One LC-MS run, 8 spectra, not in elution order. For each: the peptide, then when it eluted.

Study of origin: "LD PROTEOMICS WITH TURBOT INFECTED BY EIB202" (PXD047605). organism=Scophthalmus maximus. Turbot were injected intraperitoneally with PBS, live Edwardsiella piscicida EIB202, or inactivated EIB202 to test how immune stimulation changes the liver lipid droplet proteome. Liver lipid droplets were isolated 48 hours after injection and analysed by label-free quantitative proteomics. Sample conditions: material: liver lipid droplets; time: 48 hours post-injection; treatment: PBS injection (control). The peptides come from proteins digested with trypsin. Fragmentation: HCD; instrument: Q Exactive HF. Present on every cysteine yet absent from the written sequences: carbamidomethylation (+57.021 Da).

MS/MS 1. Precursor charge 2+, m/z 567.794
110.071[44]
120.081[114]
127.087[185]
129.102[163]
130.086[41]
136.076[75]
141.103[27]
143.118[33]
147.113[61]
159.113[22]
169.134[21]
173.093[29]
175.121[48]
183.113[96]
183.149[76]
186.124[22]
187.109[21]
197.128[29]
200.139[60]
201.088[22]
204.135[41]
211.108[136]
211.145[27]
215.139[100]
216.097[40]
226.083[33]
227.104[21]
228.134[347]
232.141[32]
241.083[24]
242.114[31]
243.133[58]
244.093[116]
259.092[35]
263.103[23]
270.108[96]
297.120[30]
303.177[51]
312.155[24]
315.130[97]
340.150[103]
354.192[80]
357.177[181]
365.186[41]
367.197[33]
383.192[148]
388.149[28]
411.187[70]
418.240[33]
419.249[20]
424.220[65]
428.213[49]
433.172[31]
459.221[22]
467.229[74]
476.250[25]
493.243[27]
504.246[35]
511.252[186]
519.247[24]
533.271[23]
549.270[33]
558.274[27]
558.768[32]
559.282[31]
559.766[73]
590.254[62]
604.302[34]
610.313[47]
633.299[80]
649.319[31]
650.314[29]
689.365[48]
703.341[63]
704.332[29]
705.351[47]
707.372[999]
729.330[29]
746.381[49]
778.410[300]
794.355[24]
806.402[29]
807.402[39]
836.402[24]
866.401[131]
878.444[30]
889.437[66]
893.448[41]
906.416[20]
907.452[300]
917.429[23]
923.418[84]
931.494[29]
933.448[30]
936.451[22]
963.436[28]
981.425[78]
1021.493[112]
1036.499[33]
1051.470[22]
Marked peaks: 147.113 y1+ +K | 204.135 y2+ +G | 367.197 y3+ +Y | 424.220 y4+ +G | 511.252 y5+ +S | 707.372 y7+ +PV | 354.192 y7++ | 778.410 y8+ +A | 907.452 y9+ +E | 1021.493 y10+ +N | 228.134 b2+ +LN | 357.177 b3+ +E | 428.213 b4+ +A | 129.102 y1-H2O+ | 130.086 y1-NH3+ | 186.124 y2-H2O+ | 187.109 y2-NH3+ | 493.243 y5-H2O+ | 689.365 y7-H2O+ | 889.437 y9-H2O+ | 211.108 b2-NH3+ | 340.150 b3-NH3+ | 411.187 b4-NH3+ | 200.139 a2+ | 559.282 prec-NH3++ | 169.134 internal PV-CO | 173.093 internal EA-CO | 197.128 internal PV | 201.088 internal EA | 297.120 internal NEA-H2O | 315.130 internal NEA | 136.076 immonium Y
Peptide call: LNEAPVSGYGK
Match confidence: very strong, 99%
Another precursor seems to contribute: QDFINESQR/2 at m/z 568.77, with 175.121 y1+ | 244.093 b2+ | 303.177 y2+ | 504.246 b4+ | 633.299 y5+ | 746.381 y6+ | 893.448 y7+
Retention time: 12.2 min

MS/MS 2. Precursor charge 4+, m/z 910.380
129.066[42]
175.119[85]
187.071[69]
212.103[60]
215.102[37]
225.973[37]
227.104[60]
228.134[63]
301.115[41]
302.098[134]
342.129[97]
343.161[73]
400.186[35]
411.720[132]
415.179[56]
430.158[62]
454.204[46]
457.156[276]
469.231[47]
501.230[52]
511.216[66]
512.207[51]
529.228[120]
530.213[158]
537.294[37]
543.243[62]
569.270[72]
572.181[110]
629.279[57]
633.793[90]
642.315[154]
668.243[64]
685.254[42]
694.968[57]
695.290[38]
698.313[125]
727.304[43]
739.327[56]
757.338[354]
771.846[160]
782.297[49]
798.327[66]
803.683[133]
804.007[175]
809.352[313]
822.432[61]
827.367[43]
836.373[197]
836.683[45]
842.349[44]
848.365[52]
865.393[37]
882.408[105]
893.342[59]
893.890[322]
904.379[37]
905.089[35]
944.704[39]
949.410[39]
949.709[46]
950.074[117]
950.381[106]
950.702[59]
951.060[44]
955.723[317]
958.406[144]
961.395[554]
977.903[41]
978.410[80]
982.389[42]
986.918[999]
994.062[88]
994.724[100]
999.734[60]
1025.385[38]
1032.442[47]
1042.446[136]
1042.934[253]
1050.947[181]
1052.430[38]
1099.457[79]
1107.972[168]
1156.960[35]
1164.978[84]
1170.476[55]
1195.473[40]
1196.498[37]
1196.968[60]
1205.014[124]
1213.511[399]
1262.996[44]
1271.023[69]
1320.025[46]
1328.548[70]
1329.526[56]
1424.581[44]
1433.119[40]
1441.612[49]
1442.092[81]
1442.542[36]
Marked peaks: 175.119 y1+ +R | 537.294 y4+ +PQH | 822.432 y6+ +ER | 411.720 y6++ | 469.231 y7++ +D | 569.270 y9++ +AE | 633.793 y10++ +E | 698.313 y11++ +E | 771.846 y12++ +F | 836.373 y13++ +E | 893.890 y14++ +D | 958.406 y15++ +E | 986.918 y16++ +G | 1050.947 y17++ +Q | 1107.972 y18++ +N | 1164.978 y19++ +N | 1213.511 y20++ +P | 809.352 y20+++ | 1271.023 y21++ +D | 1328.548 y22++ +D | 1441.612 y24++ +PE | 961.395 y24+++ | 999.734 y25+++ +D | 1099.457 y28+++ +GEL | 129.066 b2+ +GA | 228.134 b3+ +V | 343.161 b4+ +D | 400.186 b5+ +G | 529.228 b6+ +E | 642.315 b7+ +L | 757.338 b8+ +D | 1424.581 b14+ | 827.367 y13-H2O++ | 949.410 y15-H2O++ | 977.903 y16-H2O++ | 978.410 y16-NH3++ | 1042.446 y17-NH3++ | 1205.014 y20-NH3++ | 1320.025 y22-NH3++ | 511.216 b6-H2O+ | 739.327 b8-H2O+ | 1195.473 b12-H2O+ | 501.230 a6+ | 187.071 internal GE | 212.103 internal PN | 215.102 internal VD | 227.104 internal PE | 302.098 internal DGE | 342.129 internal DPE | 415.179 internal DGEL | 430.158 internal QGED | 454.204 internal PNNQ | 457.156 internal DPED
Peptide call: GAVDGELDPEDDPNNQGEDEFEEAEDERPQHR
Match confidence: very strong, 99%
Retention time: 27.7 min

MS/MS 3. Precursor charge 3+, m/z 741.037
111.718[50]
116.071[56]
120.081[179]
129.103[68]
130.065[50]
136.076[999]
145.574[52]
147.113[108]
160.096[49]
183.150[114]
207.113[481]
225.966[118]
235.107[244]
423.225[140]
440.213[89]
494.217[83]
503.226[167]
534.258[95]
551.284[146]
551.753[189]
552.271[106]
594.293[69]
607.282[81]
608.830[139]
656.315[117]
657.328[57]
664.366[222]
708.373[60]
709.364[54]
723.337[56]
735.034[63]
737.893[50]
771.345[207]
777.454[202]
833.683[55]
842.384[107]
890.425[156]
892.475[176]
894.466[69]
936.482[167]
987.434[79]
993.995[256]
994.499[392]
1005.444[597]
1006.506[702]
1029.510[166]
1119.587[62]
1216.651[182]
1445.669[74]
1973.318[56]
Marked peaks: 147.113 y1+ +K | 423.225 y3+ +FE | 551.284 y4+ +Q | 664.366 y5+ +I | 777.454 y6+ +L | 892.475 y7+ +D | 1006.506 y8+ +N | 1119.587 y9+ +L | 1216.651 y10+ +P | 608.830 y10++ | 936.482 y15++ | 993.995 y16++ +D | 1029.510 y17++ +A | 235.107 b2+ +YA | 607.282 b5+ +DTR | 890.425 b7+ +PW | 1005.444 b8+ +D | 503.226 b8++ | 551.753 b9++ +P | 129.103 y1-H2O+ | 534.258 y4-NH3+ | 657.328 y11-H2O++ | 987.434 b8-H2O+ | 494.217 b8-H2O++ | 656.315 b11-H2O++ | 207.113 a2+ | 735.034 prec-H2O+++ | 440.213 internal DPLN | 120.081 immonium F | 136.076 immonium Y | 994.499 y16++ isotope
Peptide call: YADTRPWDPLNDLIQFEK
Match confidence: very strong, 99%
Retention time: 73.6 min

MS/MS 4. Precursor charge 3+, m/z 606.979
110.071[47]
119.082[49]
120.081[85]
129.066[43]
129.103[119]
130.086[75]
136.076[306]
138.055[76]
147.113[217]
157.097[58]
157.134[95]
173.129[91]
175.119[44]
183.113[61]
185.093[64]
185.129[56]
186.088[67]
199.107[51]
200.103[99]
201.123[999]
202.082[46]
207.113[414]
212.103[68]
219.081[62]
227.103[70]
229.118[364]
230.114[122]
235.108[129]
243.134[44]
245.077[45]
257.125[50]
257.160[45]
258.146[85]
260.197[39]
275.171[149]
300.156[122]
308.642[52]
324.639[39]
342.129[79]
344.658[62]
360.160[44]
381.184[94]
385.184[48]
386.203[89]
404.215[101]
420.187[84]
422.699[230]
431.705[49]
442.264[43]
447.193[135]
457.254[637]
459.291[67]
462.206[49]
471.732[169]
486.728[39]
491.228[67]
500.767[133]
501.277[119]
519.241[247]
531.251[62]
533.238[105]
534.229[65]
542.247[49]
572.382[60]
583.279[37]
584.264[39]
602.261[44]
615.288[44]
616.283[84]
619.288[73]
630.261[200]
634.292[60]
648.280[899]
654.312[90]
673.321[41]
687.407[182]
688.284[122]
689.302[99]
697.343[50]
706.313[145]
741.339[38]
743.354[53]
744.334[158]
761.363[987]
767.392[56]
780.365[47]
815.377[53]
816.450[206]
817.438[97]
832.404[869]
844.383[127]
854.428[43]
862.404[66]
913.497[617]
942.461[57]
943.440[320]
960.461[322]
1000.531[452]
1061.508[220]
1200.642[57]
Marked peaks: 147.113 y1+ +K | 260.197 y2+ +L | 459.291 y4+ +QA | 572.382 y5+ +I | 687.407 y6+ +D | 816.450 y7+ +E | 913.497 y8+ +P | 457.254 y8++ | 1000.531 y9+ +S | 500.767 y9++ | 1200.642 y11+ +SI | 235.108 b2+ +AY | 420.187 b4+ +GQ | 491.228 b5+ +A | 619.288 b6+ +Q | 706.313 b7+ +S | 129.103 y1-H2O+ | 130.086 y1-NH3+ | 442.264 y4-NH3+ | 602.261 b6-NH3+ | 689.302 b7-NH3+ | 207.113 a2+ | 257.125 internal GQA | 342.129 internal PED | 385.184 internal GQAQ | 654.312 internal PEDIQA | 136.076 immonium Y
Peptide call: AYGQAQSISPEDIQALK
Match confidence: very strong, 99%
Another precursor seems to contribute: DLAM[Oxidation]SNLTQAIEDEQK/3 at m/z 607.95, with 229.118 b2+ | 275.171 y2+ | 300.156 b3+ | 404.215 y3+ | 447.193 b4+ | 519.241 y4+ | 648.280 y5+ | 761.363 y6+ | 832.404 y7+ | 862.404 b8+ | 960.461 y8+ | 1061.508 y9+
Retention time: 40.3 min

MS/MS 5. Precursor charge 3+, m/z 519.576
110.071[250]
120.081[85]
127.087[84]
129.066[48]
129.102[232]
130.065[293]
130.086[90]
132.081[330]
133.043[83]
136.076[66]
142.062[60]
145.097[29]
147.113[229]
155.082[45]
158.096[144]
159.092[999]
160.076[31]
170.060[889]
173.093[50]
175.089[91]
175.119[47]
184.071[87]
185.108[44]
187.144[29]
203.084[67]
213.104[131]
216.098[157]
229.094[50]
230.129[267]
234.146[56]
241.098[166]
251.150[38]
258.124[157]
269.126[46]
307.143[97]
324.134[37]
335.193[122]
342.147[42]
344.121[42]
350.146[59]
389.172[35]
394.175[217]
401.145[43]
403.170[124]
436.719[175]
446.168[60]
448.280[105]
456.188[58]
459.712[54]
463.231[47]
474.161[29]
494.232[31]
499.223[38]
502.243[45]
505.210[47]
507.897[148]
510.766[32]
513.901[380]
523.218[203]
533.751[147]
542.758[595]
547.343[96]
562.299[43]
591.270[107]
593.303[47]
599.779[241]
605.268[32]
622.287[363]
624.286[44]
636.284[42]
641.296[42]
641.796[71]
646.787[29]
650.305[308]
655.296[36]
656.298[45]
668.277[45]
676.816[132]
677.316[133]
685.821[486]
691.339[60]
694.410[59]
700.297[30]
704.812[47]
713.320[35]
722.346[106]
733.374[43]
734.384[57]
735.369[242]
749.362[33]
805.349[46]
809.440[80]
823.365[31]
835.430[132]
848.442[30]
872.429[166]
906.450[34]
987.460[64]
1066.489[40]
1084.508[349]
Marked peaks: 147.113 y1+ +K | 307.143 y2+ +C | 394.175 y3+ +S | 523.218 y4+ +E | 622.287 y5+ +V | 735.369 y6+ +L | 872.429 y7+ +H | 436.719 y7++ | 987.460 y8+ +D | 494.232 y8++ | 1084.508 y9+ +P | 542.758 y9++ | 599.779 y10++ +N | 650.305 y11++ +T | 685.821 y12++ +A | 258.124 b2+ +WA | 129.102 y1-H2O+ | 130.086 y1-NH3+ | 505.210 y4-H2O+ | 1066.489 y9-H2O+ | 533.751 y9-H2O++ | 591.270 y10-NH3++ | 641.296 y11-H2O++ | 641.796 y11-NH3++ | 676.816 y12-H2O++ | 456.188 b4-NH3+ | 403.170 b7-NH3++ | 459.712 b8-NH3++ | 230.129 a2+ | 513.901 prec-NH3+++ | 145.097 internal AT-CO | 155.082 internal AT-H2O | 173.093 internal AT | 216.098 internal TN | 251.150 internal HL | 350.146 internal PDH | 463.231 internal PDHL | 562.299 internal PDHLV | 691.339 internal PDHLVE | 110.071 immonium H | 133.043 immonium C(cam) | 159.092 immonium W | 677.316 y12-H2O++ isotope
Peptide call: WATNPDHLVESCK
Match confidence: very strong, 99%
Retention time: 19.4 min

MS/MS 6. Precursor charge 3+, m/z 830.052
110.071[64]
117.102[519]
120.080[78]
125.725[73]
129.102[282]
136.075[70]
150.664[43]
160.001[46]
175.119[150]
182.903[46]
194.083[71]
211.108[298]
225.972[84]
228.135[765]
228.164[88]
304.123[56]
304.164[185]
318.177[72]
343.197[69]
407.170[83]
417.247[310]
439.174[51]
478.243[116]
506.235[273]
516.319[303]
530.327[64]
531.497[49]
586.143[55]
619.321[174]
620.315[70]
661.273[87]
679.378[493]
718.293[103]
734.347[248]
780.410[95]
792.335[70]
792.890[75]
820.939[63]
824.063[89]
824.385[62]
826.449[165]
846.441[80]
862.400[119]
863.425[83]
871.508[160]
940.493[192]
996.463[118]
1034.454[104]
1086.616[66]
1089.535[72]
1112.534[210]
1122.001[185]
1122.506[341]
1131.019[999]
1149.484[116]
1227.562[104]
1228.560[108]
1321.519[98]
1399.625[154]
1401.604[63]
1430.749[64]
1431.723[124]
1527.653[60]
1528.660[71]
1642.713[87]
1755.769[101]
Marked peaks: 175.119 y1+ +R | 304.164 y2+ +E | 417.247 y3+ +I | 516.319 y4+ +V | 679.378 y5+ +Y | 826.449 y6+ +F | 940.493 y7+ +N | 1112.534 y9+ +GD | 1227.562 y10+ +D | 1399.625 y12+ +GD | 1527.653 y13+ +Q | 1642.713 y14+ +D | 1755.769 y15+ +I | 996.463 y17++ +HV | 1131.019 y20++ +PGD | 228.135 b2+ +VQ | 846.441 b8+ | 1089.535 b10+ +DQ | 1122.001 y20-H2O++ | 1122.506 y20-NH3++ | 211.108 b2-NH3+ | 824.063 prec-H2O+++ | 824.385 prec-NH3+++ | 407.170 internal PGDH | 506.235 internal PGDHV | 619.321 internal PGDHVI | 110.071 immonium H | 120.080 immonium F | 136.075 immonium Y | 1228.560 y10+ isotope | 1528.660 y13+ isotope
Peptide call: VQPGDHVIDQGDDGDNFYVIER
Match confidence: very strong, 99%
Retention time: 39.3 min

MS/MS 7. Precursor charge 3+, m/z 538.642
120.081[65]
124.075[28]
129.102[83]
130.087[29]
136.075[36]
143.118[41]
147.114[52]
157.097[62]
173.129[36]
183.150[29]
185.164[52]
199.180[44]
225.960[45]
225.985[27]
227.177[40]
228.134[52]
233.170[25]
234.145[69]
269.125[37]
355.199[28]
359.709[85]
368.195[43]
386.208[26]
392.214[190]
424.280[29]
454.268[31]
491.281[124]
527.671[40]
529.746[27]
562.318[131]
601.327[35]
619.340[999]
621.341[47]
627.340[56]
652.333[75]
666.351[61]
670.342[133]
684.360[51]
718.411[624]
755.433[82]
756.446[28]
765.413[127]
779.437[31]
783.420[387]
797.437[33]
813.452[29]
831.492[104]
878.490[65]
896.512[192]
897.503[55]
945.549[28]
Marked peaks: 147.114 y1+ +K | 234.145 y2+ +S | 392.214 y4+ +SA | 491.281 y5+ +V | 562.318 y6+ +A | 619.340 y7+ +G | 718.411 y8+ +V | 359.709 y8++ | 831.492 y9+ +I | 157.097 b2+ +VG | 454.268 b5+ +PSL | 670.342 b7+ +SE | 783.420 b8+ +L | 896.512 b9+ +I | 130.087 y1-NH3+ | 601.327 y7-H2O+ | 652.333 b7-H2O+ | 765.413 b8-H2O+ | 878.490 b9-H2O+ | 129.102 a2+ | 755.433 a8+ | 199.180 internal LI-CO | 227.177 internal LI | 228.134 internal VGA | 355.199 internal GPSL
Peptide call: VGPSLSELIVGAVSASK
Match confidence: very strong, 99%
Retention time: 74.5 min

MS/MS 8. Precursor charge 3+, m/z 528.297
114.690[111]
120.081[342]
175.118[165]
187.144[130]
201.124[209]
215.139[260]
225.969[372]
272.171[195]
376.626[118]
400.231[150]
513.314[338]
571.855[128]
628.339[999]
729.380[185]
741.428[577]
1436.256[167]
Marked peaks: 175.118 y1+ +R | 272.171 y2+ +P | 400.231 y3+ +Q | 513.314 y4+ +I | 628.339 y5+ +D | 741.428 y6+ +L | 215.139 b2+ +LT | 729.380 b7+ | 187.144 a2+ | 201.124 internal SL
Peptide call: LTSLAENILDIQPR
Match confidence: very strong, 99%
Retention time: 62.2 min